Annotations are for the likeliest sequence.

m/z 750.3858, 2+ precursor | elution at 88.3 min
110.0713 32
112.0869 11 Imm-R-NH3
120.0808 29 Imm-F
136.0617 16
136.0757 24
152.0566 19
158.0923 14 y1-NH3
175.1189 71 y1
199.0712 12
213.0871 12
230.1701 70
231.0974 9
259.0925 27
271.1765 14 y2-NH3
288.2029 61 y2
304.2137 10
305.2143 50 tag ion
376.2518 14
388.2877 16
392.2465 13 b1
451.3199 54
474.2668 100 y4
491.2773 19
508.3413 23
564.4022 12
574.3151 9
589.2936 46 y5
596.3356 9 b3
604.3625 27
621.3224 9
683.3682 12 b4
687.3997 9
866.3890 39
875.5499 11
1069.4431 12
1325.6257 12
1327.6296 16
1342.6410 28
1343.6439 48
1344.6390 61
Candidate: [TMTpro]-SGFSLDN[Deamidated]GELR
Conf.: 0.99
Modified residues: a TMTpro tag on the N-terminus and deamidation on N7; Elemental formula: C58[13C]7H103N15[15N]2O23; Precursor error: -1.2 ppm; Intensity explained: 40%; Bond coverage: 7 of 10; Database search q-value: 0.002; Protein: NSFL1 cofactor p47 (NSFL1C, Q9UNZ2); Organism: Homo sapiens; Measured neutral mass: 1498.757 Da

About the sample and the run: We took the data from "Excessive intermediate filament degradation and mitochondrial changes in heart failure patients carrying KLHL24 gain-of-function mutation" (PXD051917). This one is from Homo sapiens. Digestion protease: trypsin. MS/MS on Orbitrap Exploris 480, fragmentation by HCD.